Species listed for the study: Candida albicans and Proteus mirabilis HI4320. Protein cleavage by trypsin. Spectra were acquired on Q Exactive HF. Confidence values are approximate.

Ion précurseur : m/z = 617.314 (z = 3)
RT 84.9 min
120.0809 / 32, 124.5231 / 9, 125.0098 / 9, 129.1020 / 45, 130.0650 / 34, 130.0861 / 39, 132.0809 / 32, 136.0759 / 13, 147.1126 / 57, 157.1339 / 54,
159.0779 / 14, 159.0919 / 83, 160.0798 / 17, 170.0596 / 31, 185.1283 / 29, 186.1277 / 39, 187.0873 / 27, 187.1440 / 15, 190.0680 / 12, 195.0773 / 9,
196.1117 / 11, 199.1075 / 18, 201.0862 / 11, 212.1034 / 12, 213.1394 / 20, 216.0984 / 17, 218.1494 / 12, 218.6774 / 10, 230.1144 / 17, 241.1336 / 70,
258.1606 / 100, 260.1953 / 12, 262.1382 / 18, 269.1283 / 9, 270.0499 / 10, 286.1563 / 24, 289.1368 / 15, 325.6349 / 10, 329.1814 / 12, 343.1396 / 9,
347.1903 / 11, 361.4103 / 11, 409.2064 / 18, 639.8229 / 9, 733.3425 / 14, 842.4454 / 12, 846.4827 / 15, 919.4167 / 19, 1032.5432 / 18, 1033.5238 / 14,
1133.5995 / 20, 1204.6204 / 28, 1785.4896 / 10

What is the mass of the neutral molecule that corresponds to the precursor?
It comes to 1848.920 Da, via (m/z − 1.00728) × 3.

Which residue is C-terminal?
Lysine, symbol K.

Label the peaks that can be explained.
147.1126 y1+ +K; 262.1382 y2+ +D; 409.2064 y3+ +F; 846.4827 y7+; 1032.5432 y9+ +GE; 1133.5995 y10+ +T; 1204.6204 y11+ +A; 286.1563 b2+ +WV; 129.1020 y1-H2O+; 130.0861 y1-NH3+; 258.1606 a2+; 212.1034 internal ATG-H2O; 230.1144 internal ATG; 120.0809 immonium F; 159.0919 immonium W

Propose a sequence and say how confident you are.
{"WVMTQATGEARPIFDK": "almost certain"}

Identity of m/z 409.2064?
m/z 409.2064 is y3+: the last 3 residues (FDK), charge 1+.